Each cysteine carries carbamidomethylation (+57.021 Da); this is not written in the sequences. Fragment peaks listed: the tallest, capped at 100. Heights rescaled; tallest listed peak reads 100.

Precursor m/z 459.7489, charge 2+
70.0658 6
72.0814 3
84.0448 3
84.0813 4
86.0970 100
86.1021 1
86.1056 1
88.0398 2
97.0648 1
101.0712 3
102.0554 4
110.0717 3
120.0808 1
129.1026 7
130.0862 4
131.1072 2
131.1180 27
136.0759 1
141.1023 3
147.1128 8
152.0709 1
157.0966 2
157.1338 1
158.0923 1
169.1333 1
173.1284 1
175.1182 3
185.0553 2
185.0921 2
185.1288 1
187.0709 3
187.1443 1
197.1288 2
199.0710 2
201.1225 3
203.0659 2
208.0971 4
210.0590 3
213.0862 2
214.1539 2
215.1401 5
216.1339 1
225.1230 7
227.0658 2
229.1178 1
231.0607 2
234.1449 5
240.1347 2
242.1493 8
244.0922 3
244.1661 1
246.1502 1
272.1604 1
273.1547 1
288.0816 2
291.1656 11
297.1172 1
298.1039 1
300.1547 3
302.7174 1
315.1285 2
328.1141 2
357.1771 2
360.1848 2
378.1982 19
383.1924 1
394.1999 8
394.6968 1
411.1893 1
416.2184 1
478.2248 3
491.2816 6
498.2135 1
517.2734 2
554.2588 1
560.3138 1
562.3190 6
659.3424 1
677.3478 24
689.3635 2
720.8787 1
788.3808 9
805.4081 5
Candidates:
1) LQDALSGSK	confident
Modifications: none; Monoisotopic mass: 917.4818 Da; Precursor error: +1.6 ppm; Backbone bonds with an ion: 8 of 8; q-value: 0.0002
Peak labels: imm. Q-17 at 84.0448 | imm. K-17 at 84.0813 | imm. L/I at 86.0970 | imm. D at 88.0398 | imm. Q at 101.0712 | y1-18 at 129.1026 | y1-17 at 130.0862 | y1 at 147.1128 | internal AL-28 at 157.1338 | internal LS-28 at 173.1284 | internal AL at 185.1288 | internal DA at 187.0709 | internal LS at 201.1225 | a2 at 214.1539 | y2-18 at 216.1339 | b2-17 at 225.1230 | y2 at 234.1449 | b2 at 242.1493 | internal QD at 244.0922 | internal ALS at 272.1604 | y3-18 at 273.1547 | y3 at 291.1656 | internal DAL at 300.1547 | internal QDA at 315.1285 | b3 at 357.1771 | y4-18 at 360.1848 | y4 at 378.1982 | y8-18^2 at 394.1999 | y8-17^2 at 394.6968 | b4-17 at 411.1893 | y5 at 491.2816 | y6 at 562.3190 | y7-18 at 659.3424 | y7 at 677.3478 | y8-17 at 788.3808 | y8 at 805.4081

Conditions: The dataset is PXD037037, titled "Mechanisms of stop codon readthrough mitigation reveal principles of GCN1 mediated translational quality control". The study covers Caenorhabditis elegans and Homo sapiens. The proteins had been digested by trypsin. MS/MS on Q Exactive HF, fragmentation by HCD.